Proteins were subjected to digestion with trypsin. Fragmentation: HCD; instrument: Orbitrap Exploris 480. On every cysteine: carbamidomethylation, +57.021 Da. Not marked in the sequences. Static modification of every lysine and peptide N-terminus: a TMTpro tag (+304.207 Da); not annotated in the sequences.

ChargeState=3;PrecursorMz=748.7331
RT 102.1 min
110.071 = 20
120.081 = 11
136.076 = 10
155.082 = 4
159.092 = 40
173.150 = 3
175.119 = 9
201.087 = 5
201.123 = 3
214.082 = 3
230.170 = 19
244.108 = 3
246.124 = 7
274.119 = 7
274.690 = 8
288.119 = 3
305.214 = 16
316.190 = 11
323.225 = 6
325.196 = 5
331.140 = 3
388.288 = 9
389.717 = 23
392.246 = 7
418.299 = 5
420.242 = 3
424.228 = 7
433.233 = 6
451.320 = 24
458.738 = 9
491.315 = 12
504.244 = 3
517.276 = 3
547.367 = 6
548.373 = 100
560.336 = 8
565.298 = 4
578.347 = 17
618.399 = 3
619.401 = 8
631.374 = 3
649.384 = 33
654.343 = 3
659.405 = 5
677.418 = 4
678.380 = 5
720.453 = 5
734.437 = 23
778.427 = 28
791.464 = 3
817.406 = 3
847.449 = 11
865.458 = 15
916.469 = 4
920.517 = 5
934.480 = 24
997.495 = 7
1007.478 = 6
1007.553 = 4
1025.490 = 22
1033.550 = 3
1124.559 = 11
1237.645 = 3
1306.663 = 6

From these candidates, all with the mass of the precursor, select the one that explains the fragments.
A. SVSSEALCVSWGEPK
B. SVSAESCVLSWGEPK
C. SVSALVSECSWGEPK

Pick B, SVSAESCVLSWGEPK. Totals of matched b and y ions: 12 for A, 16 for B and 12 for C.

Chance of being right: 0.99
Assignments: 159.092 [immonium W]; 201.087 [internal AE]; 201.123 [internal LS]; 244.108 [internal WG]; 246.124 [internal SW-CO]; 274.119 [internal SW]; 274.690 [y2++]; 288.119 [internal SAE]; 305.214 [cleaved tag]; 331.140 [internal SWG]; 392.246 [b1]; 451.320 [y1]; 491.315 [b2]; 548.373 [y2]; 560.336 [b3-H2O]; 578.347 [b3]; 631.374 [b4-H2O]; 649.384 [b4]; 659.405 [y3-H2O]; 677.418 [y3]; 734.437 [y4]; 778.427 [b5]; 847.449 [b6-H2O]; 865.458 [b6]; 920.517 [y5]; 997.495 [a7]; 1007.478 [b7-H2O]; 1007.553 [y6]; 1025.490 [b7]; 1124.559 [b8]; 1237.645 [b9]; 1306.663 [b10-H2O]